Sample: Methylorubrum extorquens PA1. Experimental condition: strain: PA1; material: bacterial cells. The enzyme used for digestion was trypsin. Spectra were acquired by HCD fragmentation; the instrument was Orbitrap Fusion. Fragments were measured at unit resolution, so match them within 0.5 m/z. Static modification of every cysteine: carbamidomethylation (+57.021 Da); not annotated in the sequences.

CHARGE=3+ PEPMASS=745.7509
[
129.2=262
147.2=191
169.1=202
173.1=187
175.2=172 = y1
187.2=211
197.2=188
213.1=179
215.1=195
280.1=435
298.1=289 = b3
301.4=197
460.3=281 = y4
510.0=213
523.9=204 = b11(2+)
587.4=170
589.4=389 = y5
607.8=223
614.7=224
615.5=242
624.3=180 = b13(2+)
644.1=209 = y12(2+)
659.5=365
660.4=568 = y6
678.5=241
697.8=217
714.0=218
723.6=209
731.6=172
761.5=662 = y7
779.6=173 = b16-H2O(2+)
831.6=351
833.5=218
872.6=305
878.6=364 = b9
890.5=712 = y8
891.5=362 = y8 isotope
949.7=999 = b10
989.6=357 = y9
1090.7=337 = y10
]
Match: LLAHATLTGAPVTVETAETAIR
Assignment confidence: 0.99
Elemental formula: C98H167N27O32
Calculated monoisotopic mass: 2234.2270 Da
Cleavages seen: 12 of 21
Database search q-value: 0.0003
Protein match: Chromosomal replication initiator protein DnaA (dnaA, A0AAX3WHE8)
Location: 376-397
Protein's organism: Methylorubrum extorquens
Precursor neutral mass: 2234.231 Da
Residues the ladder does not order: L1-A3, H4-G9, T19-I21